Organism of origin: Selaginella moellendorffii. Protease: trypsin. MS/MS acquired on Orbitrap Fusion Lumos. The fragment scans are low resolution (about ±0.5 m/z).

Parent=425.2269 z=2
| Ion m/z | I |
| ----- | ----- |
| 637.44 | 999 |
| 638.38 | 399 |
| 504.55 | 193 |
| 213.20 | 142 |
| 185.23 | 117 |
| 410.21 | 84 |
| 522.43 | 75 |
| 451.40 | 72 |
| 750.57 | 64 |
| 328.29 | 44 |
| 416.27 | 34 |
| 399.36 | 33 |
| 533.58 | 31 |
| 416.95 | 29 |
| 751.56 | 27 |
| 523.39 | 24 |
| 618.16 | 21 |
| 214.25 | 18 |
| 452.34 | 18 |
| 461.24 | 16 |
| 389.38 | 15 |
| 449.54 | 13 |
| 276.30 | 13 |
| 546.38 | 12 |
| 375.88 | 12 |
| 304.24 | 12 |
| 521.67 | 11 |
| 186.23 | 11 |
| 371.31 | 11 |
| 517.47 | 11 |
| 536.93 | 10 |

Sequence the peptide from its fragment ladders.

The precursor has m/z 425.2269 and charge 2+, which gives a neutral mass of 848.439 Da.

y series, C-terminal end first, starting from the mass of water plus a proton (19.018):
y(n) 451.40: +432.38 = residues left unassigned
y(n) 522.43: +71.03 = A
y(n) 637.44: +115.01 = D
y(n) 750.57: +113.13 = L/I
Difference between MH+ and the last y ion: 98.88 = V

The b ions, taken from the N-terminus, build up from a proton (1.007):
b2 213.20: +212.19 = tentatively D + P, or L/I + V, order unknown
b3 328.29: +115.09 = D
b4 399.36: +71.07 = A
b5 546.38: +147.02 = F
Delta (MH+ - H2O - last b): 285.06 = tentatively E + R, or V + W, order unknown

Result: VLDAF[285.06 Da], incomplete where a mass is shown. I and L are not distinguished.

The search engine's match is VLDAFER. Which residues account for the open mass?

285.06: ER, 285.144 by calculation
The peptide's calculated mass is 848.439 Da.

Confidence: 99%
Fragment annotation: 451.40 [y3]; 522.43 [y4]; 637.44 [y5]; 750.57 [y6]; 213.20 [b2]; 328.29 [b3]; 399.36 [b4]; 546.38 [b5]; 185.23 [a2]; 416.27 [precursor-18^2]; 452.34 [y3 M+1]; 523.39 [y4 M+1]; 638.38 [y5 M+1]; 751.56 [y6 M+1]